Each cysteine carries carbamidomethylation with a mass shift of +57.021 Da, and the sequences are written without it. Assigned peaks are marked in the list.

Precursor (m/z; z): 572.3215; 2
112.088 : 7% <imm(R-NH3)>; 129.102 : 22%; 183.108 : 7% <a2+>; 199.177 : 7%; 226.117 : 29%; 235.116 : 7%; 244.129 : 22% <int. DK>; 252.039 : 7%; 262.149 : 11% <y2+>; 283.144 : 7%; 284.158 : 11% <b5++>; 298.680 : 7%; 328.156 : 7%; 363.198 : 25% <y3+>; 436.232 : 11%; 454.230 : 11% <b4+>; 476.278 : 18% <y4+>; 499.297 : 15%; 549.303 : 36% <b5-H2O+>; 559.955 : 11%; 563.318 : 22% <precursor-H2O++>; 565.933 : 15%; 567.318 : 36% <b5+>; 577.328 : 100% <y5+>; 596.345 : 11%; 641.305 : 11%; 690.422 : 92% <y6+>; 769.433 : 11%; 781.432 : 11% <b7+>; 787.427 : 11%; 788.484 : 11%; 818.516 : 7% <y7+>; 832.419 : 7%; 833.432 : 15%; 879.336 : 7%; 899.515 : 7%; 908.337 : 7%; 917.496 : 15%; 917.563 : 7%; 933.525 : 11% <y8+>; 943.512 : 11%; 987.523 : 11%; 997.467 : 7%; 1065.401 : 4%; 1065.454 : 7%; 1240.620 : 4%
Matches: {"[-17.0265]-QVDKLTLTSR": "99%"}
PTMs: cyclisation to pyroglutamate on the N-terminus; Formula: C49H86N14O17; Calculated monoisotopic mass: 1142.6295 Da; Mass error: -1.0 ppm; Intensity explained: 58%; Cleavages seen: 7 of 9; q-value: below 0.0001; Neutral mass: 1142.628 Da

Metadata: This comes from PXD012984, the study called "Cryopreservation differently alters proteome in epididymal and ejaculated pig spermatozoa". Material from Sus scrofa domesticus was analysed. Sample details: material: spermatozoa. The digest was prepared with trypsin. MS used: TripleTOF 5600.